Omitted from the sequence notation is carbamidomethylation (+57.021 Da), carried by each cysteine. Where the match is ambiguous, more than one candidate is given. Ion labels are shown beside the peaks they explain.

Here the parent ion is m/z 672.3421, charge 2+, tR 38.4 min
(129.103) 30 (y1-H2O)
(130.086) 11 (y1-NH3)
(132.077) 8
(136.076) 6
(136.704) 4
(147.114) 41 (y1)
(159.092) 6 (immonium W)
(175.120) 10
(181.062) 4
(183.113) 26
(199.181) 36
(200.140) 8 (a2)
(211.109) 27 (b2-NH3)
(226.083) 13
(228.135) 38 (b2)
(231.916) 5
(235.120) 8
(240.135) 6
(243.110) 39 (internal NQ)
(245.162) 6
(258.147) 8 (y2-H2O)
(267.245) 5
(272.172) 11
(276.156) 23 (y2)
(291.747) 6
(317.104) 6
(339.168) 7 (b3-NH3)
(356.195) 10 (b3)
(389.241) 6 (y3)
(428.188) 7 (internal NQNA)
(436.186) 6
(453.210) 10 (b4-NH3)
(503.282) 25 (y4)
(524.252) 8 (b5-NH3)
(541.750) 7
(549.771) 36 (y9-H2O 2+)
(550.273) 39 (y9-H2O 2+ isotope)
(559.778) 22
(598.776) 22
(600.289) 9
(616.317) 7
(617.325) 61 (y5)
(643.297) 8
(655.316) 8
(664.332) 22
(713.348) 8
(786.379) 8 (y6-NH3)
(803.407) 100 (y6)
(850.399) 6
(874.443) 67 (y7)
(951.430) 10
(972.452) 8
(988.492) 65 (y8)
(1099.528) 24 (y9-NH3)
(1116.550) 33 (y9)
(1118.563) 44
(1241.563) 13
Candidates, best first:
* LNQNAWNNLEK (99%)
Monoisotopic mass: 1342.6630 Da
Bond coverage: 9 of 10
Source protein: Endonuclease G, mitochondrial (ENDOG, Q14249)
Protein positions: 171-181
Observed mass: 1342.670 Da

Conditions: The sample was obtained from Homo sapiens. The spectra were recorded with HCD fragmentation.